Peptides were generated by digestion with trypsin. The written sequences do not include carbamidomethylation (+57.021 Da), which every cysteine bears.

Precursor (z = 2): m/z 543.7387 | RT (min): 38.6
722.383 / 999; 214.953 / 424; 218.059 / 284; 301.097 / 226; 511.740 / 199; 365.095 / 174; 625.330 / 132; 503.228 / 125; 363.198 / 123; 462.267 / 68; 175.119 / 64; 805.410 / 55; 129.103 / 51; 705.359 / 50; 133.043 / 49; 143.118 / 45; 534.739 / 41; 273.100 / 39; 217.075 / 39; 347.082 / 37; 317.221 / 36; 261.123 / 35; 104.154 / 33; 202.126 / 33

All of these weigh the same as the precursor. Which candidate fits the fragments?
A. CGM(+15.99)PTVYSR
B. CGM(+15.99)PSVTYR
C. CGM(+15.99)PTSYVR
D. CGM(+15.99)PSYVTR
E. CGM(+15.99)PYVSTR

Final answer: E, CGM(+15.99)PYVSTR. Compare the matched b and y ions: 5 for A, 5 for B, 5 for C, 5 for D and 7 for E.

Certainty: near certain, 99%
Annotated peaks: 133.043 = a1; 175.119 = y1; 218.059 = b2; 261.123 = internal-PY; 301.097 = b3-CH4SO; 347.082 = b3-H2O; 363.198 = y3; 365.095 = b3; 462.267 = y4; 511.740 = prec-CH4SO^2+; 534.739 = prec-H2O^2+; 625.330 = y5; 705.359 = y6-NH3; 722.383 = y6